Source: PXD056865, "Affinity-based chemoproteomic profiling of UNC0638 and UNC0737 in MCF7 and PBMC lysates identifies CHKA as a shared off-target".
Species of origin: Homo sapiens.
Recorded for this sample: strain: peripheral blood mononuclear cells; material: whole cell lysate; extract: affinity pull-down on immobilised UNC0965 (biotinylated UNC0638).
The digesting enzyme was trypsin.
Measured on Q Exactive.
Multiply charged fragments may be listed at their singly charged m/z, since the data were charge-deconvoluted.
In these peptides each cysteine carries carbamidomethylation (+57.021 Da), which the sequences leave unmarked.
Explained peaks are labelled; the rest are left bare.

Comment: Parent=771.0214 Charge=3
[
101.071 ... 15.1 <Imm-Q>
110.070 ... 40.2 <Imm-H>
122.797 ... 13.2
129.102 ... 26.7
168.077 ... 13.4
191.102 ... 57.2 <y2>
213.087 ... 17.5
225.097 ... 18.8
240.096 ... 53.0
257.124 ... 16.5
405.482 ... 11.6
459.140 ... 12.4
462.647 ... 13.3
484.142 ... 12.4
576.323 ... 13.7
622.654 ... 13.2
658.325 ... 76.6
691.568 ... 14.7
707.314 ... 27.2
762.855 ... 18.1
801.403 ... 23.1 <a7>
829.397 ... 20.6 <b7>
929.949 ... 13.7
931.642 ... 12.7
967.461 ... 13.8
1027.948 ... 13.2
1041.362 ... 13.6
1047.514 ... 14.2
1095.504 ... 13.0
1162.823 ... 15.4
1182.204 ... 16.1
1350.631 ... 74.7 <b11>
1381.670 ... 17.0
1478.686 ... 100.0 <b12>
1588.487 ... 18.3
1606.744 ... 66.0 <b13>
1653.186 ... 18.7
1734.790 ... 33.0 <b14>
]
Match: RAACEQLHQQQQQQQEETA 0.75
Measured neutral mass: 2310.042 Da